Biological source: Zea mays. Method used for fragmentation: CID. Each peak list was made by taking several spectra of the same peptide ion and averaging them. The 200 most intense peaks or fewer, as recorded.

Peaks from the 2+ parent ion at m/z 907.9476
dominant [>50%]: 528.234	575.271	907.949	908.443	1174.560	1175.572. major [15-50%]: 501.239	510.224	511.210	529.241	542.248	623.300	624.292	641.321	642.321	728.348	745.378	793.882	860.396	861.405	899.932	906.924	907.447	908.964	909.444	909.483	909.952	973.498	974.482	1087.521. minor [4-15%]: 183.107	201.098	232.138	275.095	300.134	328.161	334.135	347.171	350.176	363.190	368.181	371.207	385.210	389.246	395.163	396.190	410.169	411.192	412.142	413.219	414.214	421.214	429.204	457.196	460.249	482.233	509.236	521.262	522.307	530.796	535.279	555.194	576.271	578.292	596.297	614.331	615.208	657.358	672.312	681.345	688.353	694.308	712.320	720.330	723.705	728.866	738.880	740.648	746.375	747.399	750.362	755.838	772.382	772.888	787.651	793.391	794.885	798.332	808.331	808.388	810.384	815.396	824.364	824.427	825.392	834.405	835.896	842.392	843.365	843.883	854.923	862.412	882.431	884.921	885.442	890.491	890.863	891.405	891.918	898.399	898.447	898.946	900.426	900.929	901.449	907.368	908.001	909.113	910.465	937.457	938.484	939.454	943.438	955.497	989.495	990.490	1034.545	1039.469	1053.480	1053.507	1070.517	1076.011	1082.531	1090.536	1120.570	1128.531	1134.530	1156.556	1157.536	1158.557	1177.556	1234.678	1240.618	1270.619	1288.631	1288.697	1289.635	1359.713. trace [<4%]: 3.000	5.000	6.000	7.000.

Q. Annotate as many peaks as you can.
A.
| m/z | ion |
|---|---|
| 232.138 | y2 |
| 328.161 | int(VNN) |
| 347.171 | y3 |
| 429.204 | a4 |
| 457.196 | b4 |
| 460.249 | y4 |
| 510.224 | b5-H2O |
| 511.210 | b5-NH3 |
| 528.234 | b5 |
| 529.241 | b5 iso1 |
| 575.271 | y5 |
| 576.271 | y5 iso1 |
| 623.300 | b6-H2O |
| 624.292 | b6-NH3 |
| 641.321 | b6 |
| 642.321 | b6 iso1 |
| 688.353 | y6 |
| 728.348 | b7 |
| 745.378 | y7 |
| 746.375 | y7 iso1 |
| 793.882 | y15++ |
| 824.364 | b8-H2O |
| 834.405 | y16-H2O++ |
| 842.392 | b8 |
| 843.365 | y8-NH3 |
| 860.396 | y8 |
| 861.405 | y8 iso1 |
| 862.412 | y8 iso2 |
| 898.946 | precursor-H2O++ |
| 907.949 | precursor++ |
| 908.443 | precursor++ iso1 |
| 937.457 | b9-H2O |
| 955.497 | b9 |
| 973.498 | y9 |
| 1053.480 | b10-NH3 |
| 1070.517 | b10 |
| 1087.521 | y10 |
| 1156.556 | y11-H2O |
| 1157.536 | y11-NH3 |
| 1158.557 | y11-NH3 iso1 |
| 1174.560 | y11 |
| 1175.572 | y11 iso1 |
| 1240.618 | b12 |
| 1270.619 | y12-NH3 |

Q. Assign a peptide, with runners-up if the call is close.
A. EVNNAISNLDGIDLDGR
Reliability: 0.99

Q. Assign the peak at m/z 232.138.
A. Ion y2 is the peak at m/z 232.138: the last 2 residues (GR), charge 1+.

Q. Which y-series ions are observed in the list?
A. y2, y3, y4, y5, y6, y7, y8, y9, y10, y11 and y15.

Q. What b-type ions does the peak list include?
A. b4, b5, b6, b7, b8, b9, b10 and b12.